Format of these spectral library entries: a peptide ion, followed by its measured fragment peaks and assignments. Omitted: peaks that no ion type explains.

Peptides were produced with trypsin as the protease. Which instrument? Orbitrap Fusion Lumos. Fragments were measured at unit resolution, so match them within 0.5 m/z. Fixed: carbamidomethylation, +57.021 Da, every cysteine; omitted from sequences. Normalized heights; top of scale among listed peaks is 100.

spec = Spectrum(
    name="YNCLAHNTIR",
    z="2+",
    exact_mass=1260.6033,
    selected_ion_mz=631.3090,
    mz_values=np.array([175.10, 278.24, 389.32, 410.21, 438.18, 493.00, 503.38, 549.77, 640.41, 711.42, 731.42, 759.32, 824.50, 967.50, 974.60, 984.55, 1087.59, 1098.59]),
    intensity_values=np.array([11, 13, 17, 8, 28, 44, 25, 47, 69, 100, 12, 11, 52, 11, 11, 72, 12, 14]),
    ion=["y1", "b2", "y3", "a3", "b3", "y8^2", "y4", "y9^2", "y5", "y6", "a6", "b6", "y7", "y8-NH3", "b8", "y8", "b9", "y9"]
)
Est. probability: 99%